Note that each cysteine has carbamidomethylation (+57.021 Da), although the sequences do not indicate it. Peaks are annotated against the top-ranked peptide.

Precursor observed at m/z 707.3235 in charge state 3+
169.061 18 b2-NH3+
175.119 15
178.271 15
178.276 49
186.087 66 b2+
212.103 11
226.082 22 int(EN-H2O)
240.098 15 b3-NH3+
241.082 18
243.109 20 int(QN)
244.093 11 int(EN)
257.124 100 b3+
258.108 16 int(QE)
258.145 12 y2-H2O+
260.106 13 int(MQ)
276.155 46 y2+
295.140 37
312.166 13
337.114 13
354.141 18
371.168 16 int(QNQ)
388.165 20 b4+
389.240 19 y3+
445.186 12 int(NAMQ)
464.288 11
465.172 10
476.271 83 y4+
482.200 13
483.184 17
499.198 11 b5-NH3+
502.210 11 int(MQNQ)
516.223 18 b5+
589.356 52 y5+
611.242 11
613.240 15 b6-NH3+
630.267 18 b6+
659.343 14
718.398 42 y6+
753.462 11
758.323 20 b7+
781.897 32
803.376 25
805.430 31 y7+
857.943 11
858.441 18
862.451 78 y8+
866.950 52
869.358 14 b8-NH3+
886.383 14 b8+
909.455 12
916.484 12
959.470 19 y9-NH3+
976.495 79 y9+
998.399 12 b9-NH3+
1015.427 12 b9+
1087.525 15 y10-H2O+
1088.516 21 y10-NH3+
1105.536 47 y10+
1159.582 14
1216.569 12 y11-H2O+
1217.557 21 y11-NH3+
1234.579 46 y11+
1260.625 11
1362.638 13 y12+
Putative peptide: ANAMQNQQEENGSEISIEK
Conf.: confident
Mods: none; Matched intensity: 71%; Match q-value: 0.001; Protein match: Minichromosome maintenance protein 5 (MCM5, P29496); Species: Saccharomyces cerevisiae

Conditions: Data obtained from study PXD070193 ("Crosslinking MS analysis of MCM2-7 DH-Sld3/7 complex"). The sample originates from Saccharomyces cerevisiae. Crosslinking mass spectrometry was used to check the 3D organisation of the phosphorylated MCM2-7 double hexamer bound to Sld3-Sld7, especially the flexible Sld3/7 regions, in support of cryo-EM models. A single BS3-crosslinked preparation was digested and fractionated by size exclusion chromatography, and each fraction was analysed by LC-MS/MS, with some fractions injected twice. The sample: run type: fraction series; material: purified MCM2-7 double hexamer-Sld3/Sld7 protein complex; treatment: BS3 crosslinking; dose: 5 mM BS3; extract: tryptic peptides, size exclusion enriched crosslinked peptides; fraction: SEC fraction 10. The digesting enzyme was trypsin. Instrument = Orbitrap Fusion Lumos.